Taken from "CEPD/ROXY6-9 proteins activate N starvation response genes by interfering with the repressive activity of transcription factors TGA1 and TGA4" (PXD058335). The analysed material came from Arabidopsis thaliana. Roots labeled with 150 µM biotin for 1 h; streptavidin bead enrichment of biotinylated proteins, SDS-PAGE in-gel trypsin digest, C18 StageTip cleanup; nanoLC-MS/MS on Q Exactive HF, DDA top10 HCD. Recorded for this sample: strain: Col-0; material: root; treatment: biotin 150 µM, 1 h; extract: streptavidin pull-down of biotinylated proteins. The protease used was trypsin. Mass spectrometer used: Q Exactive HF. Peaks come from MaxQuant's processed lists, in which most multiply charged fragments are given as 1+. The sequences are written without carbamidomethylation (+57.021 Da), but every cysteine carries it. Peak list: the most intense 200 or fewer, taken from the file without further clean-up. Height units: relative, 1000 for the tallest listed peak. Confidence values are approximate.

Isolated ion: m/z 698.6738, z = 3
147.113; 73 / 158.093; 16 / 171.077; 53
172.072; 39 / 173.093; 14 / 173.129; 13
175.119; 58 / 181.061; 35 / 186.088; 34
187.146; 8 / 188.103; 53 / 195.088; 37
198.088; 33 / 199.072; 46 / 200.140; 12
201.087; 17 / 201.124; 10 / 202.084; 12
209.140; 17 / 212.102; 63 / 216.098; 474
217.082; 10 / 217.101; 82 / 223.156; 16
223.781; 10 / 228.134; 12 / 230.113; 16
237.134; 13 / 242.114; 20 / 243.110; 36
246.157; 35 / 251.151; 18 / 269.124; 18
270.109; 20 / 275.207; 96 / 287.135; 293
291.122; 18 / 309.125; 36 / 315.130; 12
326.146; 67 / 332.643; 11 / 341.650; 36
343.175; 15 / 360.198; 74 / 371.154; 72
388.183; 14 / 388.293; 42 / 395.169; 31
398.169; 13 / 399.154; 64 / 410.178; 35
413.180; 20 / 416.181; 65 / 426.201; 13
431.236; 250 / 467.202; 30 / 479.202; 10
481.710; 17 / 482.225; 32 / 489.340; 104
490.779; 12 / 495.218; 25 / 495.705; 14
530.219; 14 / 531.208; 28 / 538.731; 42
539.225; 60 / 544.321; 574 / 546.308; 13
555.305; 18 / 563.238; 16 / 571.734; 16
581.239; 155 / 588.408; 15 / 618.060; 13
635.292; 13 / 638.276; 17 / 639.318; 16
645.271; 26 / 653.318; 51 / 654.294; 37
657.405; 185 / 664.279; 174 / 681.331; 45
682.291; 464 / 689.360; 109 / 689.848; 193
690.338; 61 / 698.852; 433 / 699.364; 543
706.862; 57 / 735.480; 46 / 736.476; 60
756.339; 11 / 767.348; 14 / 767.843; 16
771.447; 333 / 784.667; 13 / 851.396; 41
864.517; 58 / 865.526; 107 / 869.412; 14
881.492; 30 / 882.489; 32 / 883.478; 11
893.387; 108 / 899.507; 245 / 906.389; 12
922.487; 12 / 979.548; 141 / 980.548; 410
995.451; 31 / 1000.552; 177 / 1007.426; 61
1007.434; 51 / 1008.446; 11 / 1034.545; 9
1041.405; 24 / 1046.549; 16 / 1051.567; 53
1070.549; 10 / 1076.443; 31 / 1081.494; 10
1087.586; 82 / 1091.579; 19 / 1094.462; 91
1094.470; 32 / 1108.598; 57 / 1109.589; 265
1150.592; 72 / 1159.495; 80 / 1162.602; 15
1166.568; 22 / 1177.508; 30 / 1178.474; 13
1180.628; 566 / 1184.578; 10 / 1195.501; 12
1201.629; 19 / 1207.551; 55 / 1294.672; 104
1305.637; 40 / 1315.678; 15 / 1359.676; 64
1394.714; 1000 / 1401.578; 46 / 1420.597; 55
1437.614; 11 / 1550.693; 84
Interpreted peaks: 175.119 is y1; 246.157 is y2; 360.198 is y3; 431.236 is y4; 544.321 is y5; 657.405 is y6; 771.447 is y7; 899.507 is y8; 1000.552 is y9; 1087.586 is y10; 1201.629 is y11; 1315.678 is y12; 706.862 is y13++; 195.088 is b2; 410.178 is b4; 467.202 is b5; 581.239 is b6; 291.122 is b6++; 682.291 is b7; 341.650 is b7++; 893.387 is b9; 1007.426 is b10; 1094.462 is b11; 1195.501 is b12; 1437.614 is b14; 1550.693 is b15; 158.093 is y1-NH3; 343.175 is y3-NH3; 1070.549 is y10-NH3; 1394.714 is y13-H2O; 563.238 is b6-H2O; 664.279 is b7-H2O; 332.643 is b7-H2O++; 495.218 is b10-H2O++; 495.705 is b10-NH3++; 1076.443 is b11-H2O; 538.731 is b11-H2O++; 539.225 is b11-NH3++; 1177.508 is b12-H2O; 1178.474 is b12-NH3; 654.294 is a7; 172.072 is internal GN; 186.088 is internal AN; 188.103 is internal NT-CO; 198.088 is internal NT-H2O; 200.140 is internal NI-CO; 202.084 is internal NS; 212.102 is internal PN; 216.098 is internal NT; 228.134 is internal NI; 230.113 is internal TQ; 243.110 is internal QN; 326.146 is internal PNN; 413.180 is internal PNNS; 217.101 is internal NT isotope
Top candidate: HGNTGNTPNNSTQNILANAR - 0.99
Calculated mass: 2092.9998 Da | Precursor mass error: -0.1 ppm | Observed mass: 2093.000 Da